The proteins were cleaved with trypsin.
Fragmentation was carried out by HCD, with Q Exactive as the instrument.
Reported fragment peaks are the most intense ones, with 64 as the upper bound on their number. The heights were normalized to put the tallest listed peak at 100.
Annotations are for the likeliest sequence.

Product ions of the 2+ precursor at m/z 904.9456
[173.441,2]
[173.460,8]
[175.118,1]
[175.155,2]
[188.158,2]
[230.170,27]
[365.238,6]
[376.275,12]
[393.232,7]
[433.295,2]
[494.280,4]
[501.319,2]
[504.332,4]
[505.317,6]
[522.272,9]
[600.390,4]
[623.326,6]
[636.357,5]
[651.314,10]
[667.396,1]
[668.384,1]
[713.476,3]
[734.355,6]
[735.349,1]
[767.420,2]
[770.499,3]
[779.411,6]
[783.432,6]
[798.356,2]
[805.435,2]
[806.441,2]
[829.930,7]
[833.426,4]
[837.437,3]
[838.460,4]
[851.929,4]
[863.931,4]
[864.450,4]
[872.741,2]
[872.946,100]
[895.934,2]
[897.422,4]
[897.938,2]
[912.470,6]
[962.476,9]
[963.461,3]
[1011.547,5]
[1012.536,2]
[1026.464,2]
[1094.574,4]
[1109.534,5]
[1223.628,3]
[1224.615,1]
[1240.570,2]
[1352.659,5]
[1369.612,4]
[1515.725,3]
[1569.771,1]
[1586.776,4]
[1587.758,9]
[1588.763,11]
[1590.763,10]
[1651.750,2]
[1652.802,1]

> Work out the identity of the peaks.
230.170: cleaved tag, 365.238: a1, 376.275: y1, 393.232: b1, 494.280: a2, 505.317: y2, 522.272: b2, 623.326: a3, 636.357: y3, 651.314: b3, 734.355: b4-CH4SO, 783.432: y4, 798.356: b4, 833.426: b5-CH4SO, 872.946: p-CH4SO^2+, 895.934: p-H2O^2+, 897.422: b5, 912.470: y5, 1011.547: y6, 1026.464: b6, 1094.574: y7-CH4SO, 1109.534: b7-CH4SO, 1240.570: b8-CH4SO, 1352.659: y9-CH4SO, 1369.612: b9-CH4SO

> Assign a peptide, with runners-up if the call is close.
(+229.16)-YEEM(+15.99)VEFMEK(+229.16), almost certain, 99%

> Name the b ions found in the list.
b1, b2, b3, b4, b5 and b6.

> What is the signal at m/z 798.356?
The signal at m/z 798.356 corresponds to b4, namely the first 4 residues (YEEM), charge 1+.

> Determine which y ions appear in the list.
y1, y2, y3, y4, y5 and y6.